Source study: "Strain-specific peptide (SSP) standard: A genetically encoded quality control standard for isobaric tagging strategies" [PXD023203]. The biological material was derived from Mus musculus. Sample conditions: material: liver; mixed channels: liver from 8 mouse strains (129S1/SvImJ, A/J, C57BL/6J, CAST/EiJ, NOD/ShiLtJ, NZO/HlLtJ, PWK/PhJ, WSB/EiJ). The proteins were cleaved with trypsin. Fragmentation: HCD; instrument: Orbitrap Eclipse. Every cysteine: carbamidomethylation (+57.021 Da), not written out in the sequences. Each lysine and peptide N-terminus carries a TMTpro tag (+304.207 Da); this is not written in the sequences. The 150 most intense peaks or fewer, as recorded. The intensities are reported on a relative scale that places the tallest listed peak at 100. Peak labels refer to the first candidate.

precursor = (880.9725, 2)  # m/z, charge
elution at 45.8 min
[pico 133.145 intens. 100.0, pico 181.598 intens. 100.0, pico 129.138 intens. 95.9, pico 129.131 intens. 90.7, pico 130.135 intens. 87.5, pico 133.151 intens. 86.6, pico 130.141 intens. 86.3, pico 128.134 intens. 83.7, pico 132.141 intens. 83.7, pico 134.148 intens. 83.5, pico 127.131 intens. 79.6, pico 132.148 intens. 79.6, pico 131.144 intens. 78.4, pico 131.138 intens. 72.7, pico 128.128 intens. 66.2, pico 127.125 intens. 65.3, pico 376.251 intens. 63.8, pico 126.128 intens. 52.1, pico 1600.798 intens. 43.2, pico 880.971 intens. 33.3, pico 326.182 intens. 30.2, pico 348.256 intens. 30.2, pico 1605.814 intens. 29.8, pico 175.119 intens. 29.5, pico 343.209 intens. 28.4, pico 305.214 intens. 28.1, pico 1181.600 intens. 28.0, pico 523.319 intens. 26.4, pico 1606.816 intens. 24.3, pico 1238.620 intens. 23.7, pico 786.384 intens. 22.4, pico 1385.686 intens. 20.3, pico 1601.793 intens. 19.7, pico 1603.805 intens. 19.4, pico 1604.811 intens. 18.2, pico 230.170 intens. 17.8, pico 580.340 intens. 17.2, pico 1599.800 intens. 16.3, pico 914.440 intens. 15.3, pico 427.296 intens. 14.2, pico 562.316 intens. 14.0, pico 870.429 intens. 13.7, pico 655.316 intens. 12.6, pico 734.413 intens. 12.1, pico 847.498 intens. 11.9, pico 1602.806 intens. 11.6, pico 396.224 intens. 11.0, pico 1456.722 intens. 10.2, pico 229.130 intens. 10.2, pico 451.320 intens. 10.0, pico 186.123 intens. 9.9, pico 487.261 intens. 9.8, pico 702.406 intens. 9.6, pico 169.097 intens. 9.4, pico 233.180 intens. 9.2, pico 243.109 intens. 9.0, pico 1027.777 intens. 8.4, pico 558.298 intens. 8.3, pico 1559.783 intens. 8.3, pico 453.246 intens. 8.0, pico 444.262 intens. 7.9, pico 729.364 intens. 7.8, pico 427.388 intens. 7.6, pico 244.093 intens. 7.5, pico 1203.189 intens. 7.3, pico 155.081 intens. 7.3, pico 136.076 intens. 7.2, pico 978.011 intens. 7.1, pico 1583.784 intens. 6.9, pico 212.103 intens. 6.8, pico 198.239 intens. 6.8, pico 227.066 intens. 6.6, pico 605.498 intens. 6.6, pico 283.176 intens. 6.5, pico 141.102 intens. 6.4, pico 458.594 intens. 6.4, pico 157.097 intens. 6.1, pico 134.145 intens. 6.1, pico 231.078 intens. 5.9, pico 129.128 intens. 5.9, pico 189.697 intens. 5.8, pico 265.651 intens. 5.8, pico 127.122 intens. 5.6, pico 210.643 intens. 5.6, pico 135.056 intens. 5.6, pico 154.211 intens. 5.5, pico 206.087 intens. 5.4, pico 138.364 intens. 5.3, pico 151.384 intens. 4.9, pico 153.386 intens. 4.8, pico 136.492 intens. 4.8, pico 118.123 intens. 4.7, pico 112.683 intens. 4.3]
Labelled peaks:
- y1 +R, 175.119
- y3 +PA, 343.209
- y5 +GS, 487.261
- y6 +A, 558.298
- y8 +GN, 729.364
- y9 +G, 786.384
- y10 +Q, 914.440
- y13 +PGL, 1181.600
- y14 +G, 1238.620
- y15 +F, 1385.686
- b1 +A, 376.251
- b2 +F, 523.319
- b3 +G, 580.340
- b5 +PG, 734.413
- b6 +L, 847.498
- y2-NH3, 229.130
- y3-NH3, 326.182
- y7-NH3, 655.316
- a1, 348.256
- prec 2+, 880.971
- internal PA-CO, 141.102
- internal GP, 155.081
- internal PA, 169.097
- internal GPG, 212.103
- internal QGG, 243.109
- internal PGLQ, 396.224
- internal PGLQG, 453.246
- tag ion, 305.214
- reporter, 126.128
- reporter, 127.122
- reporter, 127.125
- reporter, 127.131
- reporter, 128.128
- reporter, 128.134
- reporter, 129.128
- reporter, 129.131
- reporter, 129.138
- reporter, 130.135
- reporter, 130.141
- reporter, 131.138
- reporter, 131.144
- reporter, 132.141
- reporter, 132.148
- reporter, 133.145
- reporter, 133.151
- reporter, 134.145
- reporter, 134.148
Ranked matches:
* AFGPGLQGGNAGSPAR 0.99
Chemical formula: C70[13C]7H122N22[15N]2O23; Intensity explained: 76%; Bond coverage: 11 of 15; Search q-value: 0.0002; From protein: Filamin-A (Flna, Q8BTM8); Taxon: Mus musculus; Neutral mass: 1759.930 Da; Residues the ladder does not order: P4-G5, G9-N10, G12-S13, P14-A15